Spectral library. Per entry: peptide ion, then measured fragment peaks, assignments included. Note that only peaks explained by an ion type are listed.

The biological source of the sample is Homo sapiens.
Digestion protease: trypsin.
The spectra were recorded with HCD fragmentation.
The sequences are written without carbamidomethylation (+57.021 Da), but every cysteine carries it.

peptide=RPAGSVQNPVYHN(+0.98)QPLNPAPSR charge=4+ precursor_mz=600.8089
169.10	28	PA internal
175.12	106	y1
228.13	53	VQ internal
253.09	28	HN(+0.98) internal
264.15	85	y5²⁺
283.14	28	NPA internal
301.13	71	YH internal
325.19	88	PLN internal
342.18	136	y3-NH3
348.69	71	b7²⁺
359.20	452	y3
381.15	70	HN(+0.98)Q internal
405.72	94	b8²⁺
416.15	32	YHN(+0.98) internal
430.24	95	y4
441.26	52	a5
451.24	86	b5-H2O
469.25	236	b5
527.29	999	y5
540.33	172	a6
544.22	53	YHN(+0.98)Q internal
568.32	317	b6
596.31	56	precursor-H2O⁴⁺
624.32	57	y6-NH3
641.34	476	y6
668.38	60	a7
696.38	278	b7
711.35	226	b13²⁺
740.34	118	PVYHN(+0.98)Q internal
766.87	132	b14-NH3²⁺
775.38	566	b14²⁺
782.43	51	a8
793.40	63	b8-NH3
795.90	76	y14²⁺
796.41	85	y14²⁺ 13C
810.42	259	b8
851.47	107	y8
880.45	54	b16²⁺
880.95	80	b16²⁺ 13C
937.47	107	b17²⁺
979.54	74	y9
1006.54	86	b10
1094.56	63	y10
1141.61	44	a11
1169.61	147	b11
Certainty: 98%